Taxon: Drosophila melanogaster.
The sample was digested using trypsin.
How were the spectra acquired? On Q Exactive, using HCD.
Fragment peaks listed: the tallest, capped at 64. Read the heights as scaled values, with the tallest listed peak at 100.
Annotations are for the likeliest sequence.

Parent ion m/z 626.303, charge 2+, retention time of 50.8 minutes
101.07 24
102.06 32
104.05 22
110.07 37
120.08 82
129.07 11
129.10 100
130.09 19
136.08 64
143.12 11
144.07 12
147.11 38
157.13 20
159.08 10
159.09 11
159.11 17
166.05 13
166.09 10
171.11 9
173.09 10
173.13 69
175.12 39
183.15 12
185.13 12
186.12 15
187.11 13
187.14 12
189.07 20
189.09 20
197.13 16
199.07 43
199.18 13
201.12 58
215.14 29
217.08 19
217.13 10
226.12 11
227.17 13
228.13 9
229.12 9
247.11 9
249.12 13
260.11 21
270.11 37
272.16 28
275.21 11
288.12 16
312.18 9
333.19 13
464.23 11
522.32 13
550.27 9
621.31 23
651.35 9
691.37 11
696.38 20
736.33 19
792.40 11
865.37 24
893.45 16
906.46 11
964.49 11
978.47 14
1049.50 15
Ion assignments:
ion	m/z
immonium M	104.05
y1-H2O	129.10
y1-NH3	130.09
y1	147.11
immonium W	159.09
a2	189.09
b2-H2O	199.07
b2	217.08
int(GGI)	228.13
b3-H2O	270.11
b3	288.12
y2	333.19
y3	464.23
y6	691.37
y7	792.40
y8	893.45
y9	964.49
Match: DTAATTGGIMWK [very high, 99%]
Elemental formula: C54H86N14O18S | Calculated mass: 1250.5965 Da | Cleavages seen: 8 of 11 | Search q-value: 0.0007 | Observed mass: 1250.591 Da